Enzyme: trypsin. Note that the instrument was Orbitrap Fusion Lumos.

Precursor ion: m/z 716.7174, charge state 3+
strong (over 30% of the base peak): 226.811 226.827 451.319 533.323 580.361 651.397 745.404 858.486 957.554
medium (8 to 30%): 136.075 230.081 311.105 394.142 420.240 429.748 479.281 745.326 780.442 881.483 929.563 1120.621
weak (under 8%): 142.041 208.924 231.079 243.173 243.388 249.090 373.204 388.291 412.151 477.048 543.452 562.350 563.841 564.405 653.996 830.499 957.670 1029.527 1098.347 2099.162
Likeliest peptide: [TMTpro]-DLPDLVYM[Oxidation]TEAEK[TMTpro]
Estimated probability: 99%
Alternative assignments: none close
Modifications: a TMTpro tag on the N-terminus, oxidation on M8 and a TMTpro tag on K13
Elemental formula: C83[13C]14H156N16[15N]4O31S
Precursor error: -0.6 ppm
Intensity explained: 70%
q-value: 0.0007
Neutral mass: 2147.130 Da
What each peak is: 136.08 immonium Y; 231.08 internal M[Oxidation]T-H2O; 249.09 internal M[Oxidation]T; 311.11 internal YM[Oxidation]; 394.14 internal YM[Oxidation]T-H2O; 412.15 internal YM[Oxidation]T; 420.24 b1; 451.32 y1; 533.32 b2; 562.35 y2-H2O; 580.36 y2; 651.40 y3; 745.40 b4; 780.44 y4; 858.49 b5; 881.48 y5; 929.56 a6; 957.55 b6; 1120.62 b7